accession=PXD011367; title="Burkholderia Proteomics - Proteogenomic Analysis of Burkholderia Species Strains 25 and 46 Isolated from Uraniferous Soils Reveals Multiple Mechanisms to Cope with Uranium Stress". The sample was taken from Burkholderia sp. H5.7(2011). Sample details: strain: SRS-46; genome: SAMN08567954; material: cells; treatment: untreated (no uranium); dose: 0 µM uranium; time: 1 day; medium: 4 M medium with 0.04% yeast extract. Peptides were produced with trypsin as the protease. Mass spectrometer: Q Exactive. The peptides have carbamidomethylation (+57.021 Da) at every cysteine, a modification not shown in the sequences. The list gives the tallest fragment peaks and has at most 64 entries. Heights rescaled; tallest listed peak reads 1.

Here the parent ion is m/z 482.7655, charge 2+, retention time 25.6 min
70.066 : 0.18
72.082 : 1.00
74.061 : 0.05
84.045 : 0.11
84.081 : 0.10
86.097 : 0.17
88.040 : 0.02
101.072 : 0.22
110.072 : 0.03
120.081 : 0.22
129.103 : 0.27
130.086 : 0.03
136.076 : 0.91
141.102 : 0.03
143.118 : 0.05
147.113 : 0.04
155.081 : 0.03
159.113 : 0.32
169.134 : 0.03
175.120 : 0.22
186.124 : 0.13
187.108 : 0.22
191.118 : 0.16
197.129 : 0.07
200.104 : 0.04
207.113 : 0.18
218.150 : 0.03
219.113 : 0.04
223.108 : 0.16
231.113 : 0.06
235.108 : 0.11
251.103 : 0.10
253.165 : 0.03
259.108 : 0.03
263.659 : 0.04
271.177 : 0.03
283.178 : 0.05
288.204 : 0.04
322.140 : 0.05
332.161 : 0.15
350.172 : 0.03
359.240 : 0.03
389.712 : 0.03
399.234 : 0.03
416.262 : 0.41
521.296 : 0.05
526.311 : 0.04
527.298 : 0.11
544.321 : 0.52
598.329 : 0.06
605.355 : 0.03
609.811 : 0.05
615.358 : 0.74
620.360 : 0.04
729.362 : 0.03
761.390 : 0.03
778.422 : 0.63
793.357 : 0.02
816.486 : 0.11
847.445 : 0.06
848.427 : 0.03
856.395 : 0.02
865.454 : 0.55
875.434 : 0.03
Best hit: VSYAQGALR
ID confidence: 0.99
Modified residues: none | Precursor error: +2.8 ppm | Matched intensity: 77% | Precursor neutral mass: 963.516 Da | Residues whose order the peaks leave open: none
Peak assignments:
mz,ion
72.082,imm. V
136.076,imm. Y
615.358,y6+
778.422,y7+
865.454,y8+
544.321,y5+
416.262,y4+
159.113,a2+
101.072,imm. Q
187.108,b2+
175.120,y1+
207.113,internal YA-CO
86.097,imm. L/I
223.108,internal SY-CO
332.161,b3-H2O+
84.045,imm. Q-NH3
235.108,internal YA
527.298,y5-NH3+
251.103,internal SY
847.445,y8-H2O+
598.329,y6-NH3+
322.140,internal SYA
288.204,y2+
200.104,internal AQ
350.172,b3+
359.240,y3+
848.427,y8-NH3+
389.712,y7++
399.234,y4-NH3+
761.390,y7-NH3+
271.177,y2-NH3+